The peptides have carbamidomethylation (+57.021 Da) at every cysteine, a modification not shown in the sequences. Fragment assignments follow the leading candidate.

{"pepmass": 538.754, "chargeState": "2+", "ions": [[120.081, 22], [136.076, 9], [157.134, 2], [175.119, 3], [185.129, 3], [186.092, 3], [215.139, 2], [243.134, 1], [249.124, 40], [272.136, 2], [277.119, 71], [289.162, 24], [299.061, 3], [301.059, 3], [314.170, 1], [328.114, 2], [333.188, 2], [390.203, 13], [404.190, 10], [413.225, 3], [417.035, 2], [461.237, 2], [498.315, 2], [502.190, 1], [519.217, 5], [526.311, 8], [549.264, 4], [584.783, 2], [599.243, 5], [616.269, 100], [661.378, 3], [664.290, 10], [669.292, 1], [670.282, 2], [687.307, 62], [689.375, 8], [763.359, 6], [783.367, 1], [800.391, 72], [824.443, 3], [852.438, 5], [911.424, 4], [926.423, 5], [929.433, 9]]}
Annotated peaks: 175.119 y(1) +R, 289.162 y(2) +N, 404.190 y(3) +D, 519.217 y(4) +D, 616.269 y(5) +P, 687.307 y(6) +A, 800.391 y(7) +I, 929.433 y(8) +E, 277.119 b(2) +FE, 390.203 b(3) +I, 461.237 b(4) +A, 272.136 y(2)-NH3, 502.190 y(4)-NH3, 599.243 y(5)-NH3, 669.292 y(6)-H2O, 670.282 y(6)-NH3, 783.367 y(7)-NH3, 911.424 y(8)-H2O, 249.124 a(2), 157.134 internal-IA-CO, 185.129 internal-IA, 215.139 internal-EI-CO, 243.134 internal-EI, 314.170 internal-EIA, 328.114 internal-PDD, 120.081 immonium F
Peptide: FEIAPDDNR
Assignment confidence: secure, 99%
Runners-up: -
Modifications: none | Molecular formula: C46H69N13O17 | Explained intensity: 85% | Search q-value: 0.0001 | Observed mass: 1075.493 Da

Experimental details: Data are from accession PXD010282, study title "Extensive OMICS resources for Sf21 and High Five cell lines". Organisms in this study: Spodoptera frugiperda and Trichoplusia ni. Cell pellets lysed by sonication in RapiGest, reduced/alkylated, TCA precipitated, LysC/trypsin digested, HLB desalted, offline high-pH RP fractionation into 10 pooled fractions; nanoLC-MS/MS DDA HCD on Orbitrap Fusion Lumos. Experimental condition: strain: High Five; material: cells; extract: tryptic peptides, high pH reversed-phase prefractionated; method: MaxQuant Andromeda peak list, HCD FTMS. Digestion was done with trypsin. Fragment m/z values are singly charged equivalents where a charge could be assigned, and as recorded otherwise.